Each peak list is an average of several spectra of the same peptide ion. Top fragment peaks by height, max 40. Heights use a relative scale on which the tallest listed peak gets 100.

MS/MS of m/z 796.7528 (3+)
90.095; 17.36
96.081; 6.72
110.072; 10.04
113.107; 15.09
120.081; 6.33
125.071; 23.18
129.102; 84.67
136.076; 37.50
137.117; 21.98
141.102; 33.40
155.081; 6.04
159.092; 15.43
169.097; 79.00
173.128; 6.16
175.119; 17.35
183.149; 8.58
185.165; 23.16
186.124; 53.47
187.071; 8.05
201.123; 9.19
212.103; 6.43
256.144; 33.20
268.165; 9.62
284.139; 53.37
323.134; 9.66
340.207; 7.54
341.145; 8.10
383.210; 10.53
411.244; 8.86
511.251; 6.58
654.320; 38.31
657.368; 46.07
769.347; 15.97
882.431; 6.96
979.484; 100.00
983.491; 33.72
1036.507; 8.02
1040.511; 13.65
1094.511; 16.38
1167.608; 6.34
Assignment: LVK(+8)PWVGGYTGKDPLDNTYTR, 0.90
Molecular formula: C103[13C]6H166N26[15N]2O32
Share of listed intensity explained: 31%
Backbone bonds with an ion: 6 of 20
From protein: Periplasmic oligopeptide-binding protein OppA (oppA, P23843)
Residues: 516-536
Taxon: Escherichia coli
Order not shown by the fragments: L1-K12, N17-T20
Peak assignments: y1 at 175.119 | y5 at 654.320 | y6 at 769.347 | y7 at 882.431 | y8 at 979.484 | y9 at 1094.511 | a2 at 185.165 | internal-PWV at 383.210 | immonium Y at 136.076 | immonium W at 159.092

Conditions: The material is from Escherichia coli. Fragmentation | HCD.